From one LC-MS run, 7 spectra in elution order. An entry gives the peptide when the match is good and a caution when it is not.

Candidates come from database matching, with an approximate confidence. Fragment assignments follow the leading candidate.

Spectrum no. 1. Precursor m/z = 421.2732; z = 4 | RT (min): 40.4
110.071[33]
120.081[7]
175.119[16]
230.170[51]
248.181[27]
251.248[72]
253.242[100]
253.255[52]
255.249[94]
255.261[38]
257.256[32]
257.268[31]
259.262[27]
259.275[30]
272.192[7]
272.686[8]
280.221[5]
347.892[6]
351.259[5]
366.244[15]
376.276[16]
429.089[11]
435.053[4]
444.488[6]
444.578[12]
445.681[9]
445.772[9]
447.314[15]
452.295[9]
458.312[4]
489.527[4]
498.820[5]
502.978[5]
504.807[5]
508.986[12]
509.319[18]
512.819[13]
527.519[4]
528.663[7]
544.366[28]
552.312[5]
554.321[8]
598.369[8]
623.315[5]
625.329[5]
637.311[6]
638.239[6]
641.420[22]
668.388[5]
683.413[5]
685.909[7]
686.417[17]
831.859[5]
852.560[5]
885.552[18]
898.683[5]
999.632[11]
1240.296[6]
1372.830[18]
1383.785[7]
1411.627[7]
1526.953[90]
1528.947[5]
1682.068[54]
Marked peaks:
* 376.276 = y1 +K[TMT6plex]
* 447.314 = y2 +A
* 544.366 = y3 +P
* 272.686 = y3++
* 641.420 = y4 +P
* 504.807 = y8++
* 366.244 = b3++ +[TMT6plex]-K[TMT6plex]SG
* 885.552 = b5 +PG
* 347.892 = b6+++ +R
* 512.819 = b6-NH3++
* 1682.068 = parent
* 230.170 = tag ion
Sequence: [TMT6plex]-K[TMT6plex]SGPGRPPAK[TMT6plex], probability 90%
PTMs: a TMT 6/10/11-plex tag on the N-terminus, a TMT 6/10/11-plex tag on K1 and a TMT 6/10/11-plex tag on K10
Monoisotopic mass: 1681.0608 Da
Explained intensity: 21%
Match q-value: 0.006
Protein's organism: Cyprinodon variegatus

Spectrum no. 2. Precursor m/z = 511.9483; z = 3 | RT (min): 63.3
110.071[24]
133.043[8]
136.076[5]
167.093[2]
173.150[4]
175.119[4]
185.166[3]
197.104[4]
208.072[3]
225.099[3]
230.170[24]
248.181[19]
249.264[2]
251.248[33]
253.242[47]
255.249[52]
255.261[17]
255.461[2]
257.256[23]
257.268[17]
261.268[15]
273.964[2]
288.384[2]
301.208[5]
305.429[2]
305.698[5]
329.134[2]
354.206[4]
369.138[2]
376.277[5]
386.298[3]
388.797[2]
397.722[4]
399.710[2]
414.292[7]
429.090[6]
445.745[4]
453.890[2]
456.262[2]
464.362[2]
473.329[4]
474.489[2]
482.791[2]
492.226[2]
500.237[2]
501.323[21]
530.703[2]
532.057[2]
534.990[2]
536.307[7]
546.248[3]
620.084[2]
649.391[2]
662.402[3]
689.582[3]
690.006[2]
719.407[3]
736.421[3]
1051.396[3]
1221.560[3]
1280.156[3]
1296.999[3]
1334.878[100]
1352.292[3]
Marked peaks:
* 376.277 = y1 +K[TMT6plex]
* 536.307 = y2 +C[Carbamidomethyl]
* 649.391 = y3 +L
* 736.421 = y4 +S
* 301.208 = b1 +[TMT6plex]-A
* 414.292 = b2 +L
* 501.323 = b3 +S
* 399.710 = b5++ +HC[Carbamidomethyl]
* 386.298 = a2
* 473.329 = a3
* 110.071 = immonium H
* 133.043 = immonium C(cam)
* 230.170 = tag ion
Sequence: [TMT6plex]-ALSHC[Carbamidomethyl]SLC[Carbamidomethyl]K[TMT6plex], probability 95%
PTMs: a TMT 6/10/11-plex tag on the N-terminus, carbamidomethylation on C5, carbamidomethylation on C8 and a TMT 6/10/11-plex tag on K9
Monoisotopic mass: 1532.8209 Da
Explained intensity: 21%
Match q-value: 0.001

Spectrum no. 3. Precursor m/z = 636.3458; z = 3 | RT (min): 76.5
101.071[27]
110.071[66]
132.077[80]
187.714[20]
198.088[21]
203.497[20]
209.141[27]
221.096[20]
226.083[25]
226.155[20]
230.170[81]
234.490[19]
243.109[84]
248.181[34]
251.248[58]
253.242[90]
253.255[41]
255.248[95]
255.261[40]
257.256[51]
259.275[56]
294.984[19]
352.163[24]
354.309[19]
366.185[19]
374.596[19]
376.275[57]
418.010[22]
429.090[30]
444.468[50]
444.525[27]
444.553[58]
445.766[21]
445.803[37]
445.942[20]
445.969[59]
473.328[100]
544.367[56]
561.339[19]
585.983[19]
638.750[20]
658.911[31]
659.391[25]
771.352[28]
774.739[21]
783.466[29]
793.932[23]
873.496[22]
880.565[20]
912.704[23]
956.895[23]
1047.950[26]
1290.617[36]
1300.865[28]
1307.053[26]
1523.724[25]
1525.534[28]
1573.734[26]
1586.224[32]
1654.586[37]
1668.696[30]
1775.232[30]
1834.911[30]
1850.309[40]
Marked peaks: no assignments
Sequence: no peptide assigned

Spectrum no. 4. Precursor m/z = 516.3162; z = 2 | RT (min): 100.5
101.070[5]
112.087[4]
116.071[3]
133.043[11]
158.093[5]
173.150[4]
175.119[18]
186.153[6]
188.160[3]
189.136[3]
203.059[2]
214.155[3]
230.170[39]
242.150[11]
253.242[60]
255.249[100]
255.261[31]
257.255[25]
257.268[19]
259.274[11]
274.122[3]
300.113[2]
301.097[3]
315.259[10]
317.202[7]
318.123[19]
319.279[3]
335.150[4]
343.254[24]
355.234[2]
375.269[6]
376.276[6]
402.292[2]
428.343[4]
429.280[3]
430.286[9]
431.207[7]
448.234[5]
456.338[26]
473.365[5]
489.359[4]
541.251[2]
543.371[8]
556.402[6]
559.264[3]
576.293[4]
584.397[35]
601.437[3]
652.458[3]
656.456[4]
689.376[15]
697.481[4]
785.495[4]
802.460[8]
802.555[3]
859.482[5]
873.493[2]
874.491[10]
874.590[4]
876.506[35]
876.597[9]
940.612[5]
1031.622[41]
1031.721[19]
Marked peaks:
* 175.119 = y1 +R
* 335.150 = y2 +C[Carbamidomethyl]
* 448.234 = y3 +L
* 576.293 = y5 +GA
* 689.376 = y6 +L
* 343.254 = b1 +[TMT6plex]-L
* 456.338 = b2 +L
* 584.397 = b4 +GA
* 697.481 = b5 +L
* 158.093 = y1-NH3
* 318.123 = y2-NH3
* 431.207 = y3-NH3
* 559.264 = y5-NH3
* 315.259 = a1
* 428.343 = a2
* 556.402 = a4
* 1031.622 = parent
* 242.150 = internal LGA
* 355.234 = internal LGAL
* 112.087 = immonium R-NH3
* 133.043 = immonium C(cam)
* 230.170 = tag ion
Sequence: [TMT6plex]-LLGALC[Carbamidomethyl]R, probability 70%; else anything else, probability 30%

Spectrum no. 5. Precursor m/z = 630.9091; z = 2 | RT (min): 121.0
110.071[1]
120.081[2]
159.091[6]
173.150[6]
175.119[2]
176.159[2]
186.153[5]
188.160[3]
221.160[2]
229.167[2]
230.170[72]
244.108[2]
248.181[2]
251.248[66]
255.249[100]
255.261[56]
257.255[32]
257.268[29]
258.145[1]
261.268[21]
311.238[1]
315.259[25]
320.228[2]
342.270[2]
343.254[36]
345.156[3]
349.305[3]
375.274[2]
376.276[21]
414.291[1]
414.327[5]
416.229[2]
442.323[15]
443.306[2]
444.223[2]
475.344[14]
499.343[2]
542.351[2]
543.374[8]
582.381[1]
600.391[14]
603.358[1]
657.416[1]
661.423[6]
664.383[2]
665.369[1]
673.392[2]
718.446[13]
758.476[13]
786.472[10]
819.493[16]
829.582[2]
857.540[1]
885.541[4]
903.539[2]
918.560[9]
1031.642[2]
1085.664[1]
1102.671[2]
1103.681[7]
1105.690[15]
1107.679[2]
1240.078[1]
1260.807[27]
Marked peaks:
* 376.276 = y1 +K[TMT6plex]
* 475.344 = y2 +V
* 661.423 = y3 +W
* 718.446 = y4 +G
* 819.493 = y5 +T
* 918.560 = y6 +V
* 343.254 = b1 +[TMT6plex]-L
* 442.323 = b2 +V
* 543.374 = b3 +T
* 600.391 = b4 +G
* 786.472 = b5 +W
* 885.541 = b6 +V
* 582.381 = b4-H2O
* 315.259 = a1
* 414.327 = a2
* 758.476 = a5
* 857.540 = a6
* 1260.807 = parent
* 258.145 = internal VTG
* 345.156 = internal TGW
* 444.223 = internal VTGW
* 159.091 = immonium W
* 230.170 = tag ion
Sequence: [TMT6plex]-LVTGWVK[TMT6plex], probability 90%
PTMs: a TMT 6/10/11-plex tag on the N-terminus and a TMT 6/10/11-plex tag on K7
Monoisotopic mass: 1259.8007 Da
Explained intensity: 45%

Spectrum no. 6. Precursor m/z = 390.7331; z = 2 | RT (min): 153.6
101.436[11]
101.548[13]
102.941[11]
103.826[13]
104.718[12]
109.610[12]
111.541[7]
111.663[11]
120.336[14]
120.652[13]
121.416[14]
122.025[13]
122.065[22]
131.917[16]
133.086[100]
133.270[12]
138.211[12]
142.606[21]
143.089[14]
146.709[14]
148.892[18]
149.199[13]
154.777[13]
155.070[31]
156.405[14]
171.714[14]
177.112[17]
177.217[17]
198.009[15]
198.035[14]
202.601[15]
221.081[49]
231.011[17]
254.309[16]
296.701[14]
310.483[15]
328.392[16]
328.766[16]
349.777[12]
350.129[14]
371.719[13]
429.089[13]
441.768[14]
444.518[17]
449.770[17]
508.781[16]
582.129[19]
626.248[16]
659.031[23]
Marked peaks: no assignments
Sequence: none found

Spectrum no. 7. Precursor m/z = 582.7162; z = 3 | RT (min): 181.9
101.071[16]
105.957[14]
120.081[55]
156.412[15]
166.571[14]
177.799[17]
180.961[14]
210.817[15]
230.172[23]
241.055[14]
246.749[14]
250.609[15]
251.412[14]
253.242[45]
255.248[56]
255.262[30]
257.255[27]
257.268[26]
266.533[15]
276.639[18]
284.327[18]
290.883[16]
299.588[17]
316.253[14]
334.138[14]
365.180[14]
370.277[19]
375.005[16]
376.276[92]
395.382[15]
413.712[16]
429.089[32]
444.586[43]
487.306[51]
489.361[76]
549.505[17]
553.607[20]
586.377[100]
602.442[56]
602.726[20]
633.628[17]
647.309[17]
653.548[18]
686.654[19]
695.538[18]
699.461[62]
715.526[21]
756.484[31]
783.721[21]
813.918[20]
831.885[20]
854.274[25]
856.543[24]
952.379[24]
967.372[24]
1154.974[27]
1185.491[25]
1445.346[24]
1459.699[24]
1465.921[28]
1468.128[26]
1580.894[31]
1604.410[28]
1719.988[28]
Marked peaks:
* 376.276 = y1 +K[TMT6plex]
* 489.361 = y2 +L
* 602.442 = y3 +L
* 715.526 = y4 +L
* 487.306 = b3 +[TMT6plex]-ASV
* 586.377 = b4 +V
* 699.461 = b5 +L
* 756.484 = b6 +G
* 101.071 = immonium Q
* 120.081 = immonium F
* 230.172 = tag ion
Sequence: [TMT6plex]-ASVVLGQFLLLK[TMT6plex], probability 98%
PTMs: a TMT 6/10/11-plex tag on the N-terminus and a TMT 6/10/11-plex tag on K12
Monoisotopic mass: 1745.1221 Da
Explained intensity: 34%
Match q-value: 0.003
Protein's organism: Cyprinodon variegatus

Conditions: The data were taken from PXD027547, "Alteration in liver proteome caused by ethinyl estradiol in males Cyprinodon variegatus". The sample was taken from Cyprinodon variegatus. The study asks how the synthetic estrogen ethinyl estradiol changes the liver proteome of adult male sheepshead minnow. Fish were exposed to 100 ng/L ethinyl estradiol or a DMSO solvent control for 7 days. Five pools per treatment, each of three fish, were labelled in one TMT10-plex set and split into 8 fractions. Conditions of this sample: run type: fraction series; material: liver; sex: male; TMT mix: 5 ethinyl estradiol 100 ng/L pools and 5 solvent control (DMSO) pools; time: 7 days exposure. Digestion enzyme: trypsin. Instrument used: LTQ Orbitrap Elite.